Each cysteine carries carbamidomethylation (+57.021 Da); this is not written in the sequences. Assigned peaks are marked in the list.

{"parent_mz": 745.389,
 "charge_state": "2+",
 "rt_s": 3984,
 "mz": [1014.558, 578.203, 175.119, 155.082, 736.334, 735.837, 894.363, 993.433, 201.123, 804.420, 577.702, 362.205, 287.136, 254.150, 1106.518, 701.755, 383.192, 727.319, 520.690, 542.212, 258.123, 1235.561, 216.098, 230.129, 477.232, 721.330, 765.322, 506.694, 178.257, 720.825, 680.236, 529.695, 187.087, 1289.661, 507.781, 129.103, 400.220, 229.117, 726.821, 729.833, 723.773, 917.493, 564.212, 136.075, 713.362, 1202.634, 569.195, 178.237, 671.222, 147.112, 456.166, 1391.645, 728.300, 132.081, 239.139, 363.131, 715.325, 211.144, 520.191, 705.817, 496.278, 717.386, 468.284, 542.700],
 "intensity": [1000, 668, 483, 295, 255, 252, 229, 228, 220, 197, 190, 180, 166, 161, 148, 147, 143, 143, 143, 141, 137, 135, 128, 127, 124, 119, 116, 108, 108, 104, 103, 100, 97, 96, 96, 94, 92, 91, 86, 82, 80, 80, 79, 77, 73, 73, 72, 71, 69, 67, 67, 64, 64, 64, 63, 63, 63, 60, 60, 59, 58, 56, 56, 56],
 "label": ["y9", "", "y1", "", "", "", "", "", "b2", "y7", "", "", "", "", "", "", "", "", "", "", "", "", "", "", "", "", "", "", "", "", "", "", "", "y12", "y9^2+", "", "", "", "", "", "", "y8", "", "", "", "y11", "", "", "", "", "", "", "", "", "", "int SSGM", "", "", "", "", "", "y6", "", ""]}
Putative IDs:
#1 ISSGMPLSVNELSR | almost certain
Mods: none
Chemical formula: C62H108N18O22S
Calculated mass: 1488.7606 Da
Intensity explained: 26%
Bonds covered: 7 of 13
From protein: Transcriptional regulator, GntR family (Moth_0608, Q2RKV1)
Protein positions: 14-27
Taxon: Moorella thermoacetica
Observed mass: 1488.763 Da

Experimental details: Sample from Moorella thermoacetica ATCC 39073. Recorded for this sample: strain: ATCC 39073. Proteolytic enzyme: trypsin. MS2 spectra: HCD, acquired on Orbitrap Fusion Lumos.